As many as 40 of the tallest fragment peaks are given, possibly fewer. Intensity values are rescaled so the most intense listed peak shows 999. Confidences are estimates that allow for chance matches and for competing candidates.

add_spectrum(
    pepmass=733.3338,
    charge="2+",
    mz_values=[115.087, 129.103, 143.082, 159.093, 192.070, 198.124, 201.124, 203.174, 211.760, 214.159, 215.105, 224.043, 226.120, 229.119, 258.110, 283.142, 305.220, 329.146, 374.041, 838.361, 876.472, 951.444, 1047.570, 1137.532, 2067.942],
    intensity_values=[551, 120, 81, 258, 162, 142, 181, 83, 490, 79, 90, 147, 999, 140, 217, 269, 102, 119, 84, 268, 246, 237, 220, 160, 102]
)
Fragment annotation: [(838.361, "y7"), (951.444, "y8"), (1137.532, "y9"), (143.082, "b2"), (258.110, "b3"), (329.146, "b4"), (129.103, "y1-H2O"), (115.087, "a2"), (159.093, "W immonium")]
Best match: AADAWISSWTDDK
Match confidence: strong
Error: +0.6 ppm | Share of listed intensity explained: 36% | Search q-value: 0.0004 | From protein: UPF0754 membrane protein YheB (yheB, O07543) | Taxon: Bacillus subtilis | Precursor neutral mass: 1464.653 Da | Residues the ladder does not order: S7-K13

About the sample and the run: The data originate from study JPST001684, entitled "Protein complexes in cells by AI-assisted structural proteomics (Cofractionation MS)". Sample origin: Bacillus subtilis subsp. subtilis str. 168. Conditions of this sample: strain: 168. Proteins were cut into peptides with trypsin. Instrument of acquisition: Q Exactive.